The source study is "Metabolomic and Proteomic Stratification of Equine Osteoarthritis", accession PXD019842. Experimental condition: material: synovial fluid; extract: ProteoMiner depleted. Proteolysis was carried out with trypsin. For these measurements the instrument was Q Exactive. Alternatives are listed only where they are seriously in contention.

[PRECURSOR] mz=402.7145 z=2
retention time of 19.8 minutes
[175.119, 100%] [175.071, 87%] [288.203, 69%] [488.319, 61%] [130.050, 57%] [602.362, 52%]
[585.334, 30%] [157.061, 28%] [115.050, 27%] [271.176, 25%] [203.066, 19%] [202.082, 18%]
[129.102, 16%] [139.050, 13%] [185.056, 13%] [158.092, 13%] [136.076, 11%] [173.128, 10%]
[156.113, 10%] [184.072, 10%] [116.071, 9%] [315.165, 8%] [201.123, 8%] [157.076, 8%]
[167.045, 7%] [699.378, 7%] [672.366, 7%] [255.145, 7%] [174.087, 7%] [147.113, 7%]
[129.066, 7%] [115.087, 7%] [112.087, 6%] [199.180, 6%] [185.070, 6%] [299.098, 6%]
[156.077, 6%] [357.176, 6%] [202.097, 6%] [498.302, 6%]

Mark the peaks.
ion	m/z
y1	175.119
a2	175.071
y2	288.203
y4	488.319
y5	602.362
y5-NH3	585.334
y2-NH3	271.176
b2	203.066
internal-SN	202.082
b2-H2O	185.056
y1-NH3	158.092
internal-SL-CO	173.128
internal-SN-H2O	184.072
internal-NSL	315.165
internal-SL	201.123
y6-NH3	672.366
internal-SN-CO	174.087
R-NH3 immonium	112.087
b3-H2O	299.098

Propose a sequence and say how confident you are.
DSNSLIR (confidence 98%)

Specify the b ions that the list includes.
b2.